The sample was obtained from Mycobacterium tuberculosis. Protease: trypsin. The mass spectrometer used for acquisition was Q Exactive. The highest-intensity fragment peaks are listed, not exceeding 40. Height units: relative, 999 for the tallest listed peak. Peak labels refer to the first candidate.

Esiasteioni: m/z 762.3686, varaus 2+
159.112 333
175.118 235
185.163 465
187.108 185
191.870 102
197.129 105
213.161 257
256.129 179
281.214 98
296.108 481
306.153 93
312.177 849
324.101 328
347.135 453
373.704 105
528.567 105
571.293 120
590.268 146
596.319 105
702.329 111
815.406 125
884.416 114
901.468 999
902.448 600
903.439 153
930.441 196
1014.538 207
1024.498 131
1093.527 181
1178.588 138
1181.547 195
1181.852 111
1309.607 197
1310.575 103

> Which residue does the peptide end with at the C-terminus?
It is arginine (R).

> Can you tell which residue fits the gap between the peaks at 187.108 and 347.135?
The two peaks differ by 160.027; this matches cysteine (C) with carbamidomethylation, residue mass 160.031.

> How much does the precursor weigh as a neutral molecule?
1522.723 Da, calculated as (m/z − 1.00728) × 2.

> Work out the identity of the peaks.
159.112 (a2), 175.118 (y1), 187.108 (b2), 296.108 (internal C[Carbamidomethyl]Y-CO), 312.177 (y2), 324.101 (internal C[Carbamidomethyl]Y), 347.135 (b3), 590.268 (y4), 702.329 (b6-H2O), 815.406 (b7-H2O), 884.416 (y7-NH3), 901.468 (y7), 1014.538 (y8)

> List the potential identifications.
SVC[Carbamidomethyl]YLPLTYDHR, 0.99

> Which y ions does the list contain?
y1, y2, y4, y7 and y8.

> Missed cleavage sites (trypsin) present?
It has none.

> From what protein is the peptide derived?
Dihydrolipoyllysine-residue acetyltransferase component of pyruvate dehydrogenase complex (dlaT, P9WIS7), residues 513 to 524.